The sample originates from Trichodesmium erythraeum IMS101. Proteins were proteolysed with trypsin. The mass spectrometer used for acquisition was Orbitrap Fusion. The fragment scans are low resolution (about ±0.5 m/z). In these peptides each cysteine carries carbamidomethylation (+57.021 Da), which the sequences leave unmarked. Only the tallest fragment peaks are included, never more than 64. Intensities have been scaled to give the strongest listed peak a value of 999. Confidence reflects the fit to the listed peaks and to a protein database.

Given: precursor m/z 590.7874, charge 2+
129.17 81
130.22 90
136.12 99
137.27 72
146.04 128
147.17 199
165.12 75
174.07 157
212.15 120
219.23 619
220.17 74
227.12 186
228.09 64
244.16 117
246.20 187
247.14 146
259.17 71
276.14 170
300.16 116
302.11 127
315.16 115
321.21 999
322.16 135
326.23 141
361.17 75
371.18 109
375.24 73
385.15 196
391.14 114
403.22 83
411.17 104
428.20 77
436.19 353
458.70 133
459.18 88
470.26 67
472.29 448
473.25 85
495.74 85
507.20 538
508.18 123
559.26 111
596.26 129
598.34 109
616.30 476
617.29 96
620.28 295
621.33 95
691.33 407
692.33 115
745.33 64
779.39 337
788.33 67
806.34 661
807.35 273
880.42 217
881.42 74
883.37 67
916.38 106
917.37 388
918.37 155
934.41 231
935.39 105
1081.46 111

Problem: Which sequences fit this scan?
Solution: ASSSRAGGSSSAR
Chance of being right: 98%

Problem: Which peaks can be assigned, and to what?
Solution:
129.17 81 n/a
130.22 90 n/a
136.12 99 n/a
137.27 72 n/a
146.04 128 n/a
147.17 199 n/a
165.12 75 n/a
174.07 157 n/a
212.15 120 n/a
219.23 619 n/a
220.17 74 n/a
227.12 186 n/a
228.09 64 n/a
244.16 117 n/a
246.20 187 y2 or b3
247.14 146 n/a
259.17 71 n/a
276.14 170 n/a
300.16 116 n/a
302.11 127 n/a
315.16 115 b4-H2O or y3-H2O
321.21 999 n/a
322.16 135 n/a
326.23 141 n/a
361.17 75 n/a
371.18 109 n/a
375.24 73 n/a
385.15 196 n/a
391.14 114 n/a
403.22 83 y4-NH3
411.17 104 n/a
428.20 77 n/a
436.19 353 n/a
458.70 133 n/a
459.18 88 n/a
470.26 67 n/a
472.29 448 b5-NH3
473.25 85 b5-NH3 13C
495.74 85 n/a
507.20 538 y5
508.18 123 y5 13C
559.26 111 n/a
596.26 129 n/a
598.34 109 n/a
616.30 476 n/a
617.29 96 n/a
620.28 295 n/a
621.33 95 n/a
691.33 407 n/a
692.33 115 n/a
745.33 64 n/a
779.39 337 n/a
788.33 67 n/a
806.34 661 n/a
807.35 273 n/a
880.42 217 n/a
881.42 74 n/a
883.37 67 n/a
916.38 106 n/a
917.37 388 b11-H2O
918.37 155 b11-H2O 13C
934.41 231 n/a
935.39 105 n/a
1081.46 111 n/a

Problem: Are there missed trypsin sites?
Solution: 1 in total, after R5.

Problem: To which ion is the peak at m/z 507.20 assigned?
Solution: The peak at m/z 507.20 is the ion y5, which here means the last 5 residues (SSSAR), charge 1+.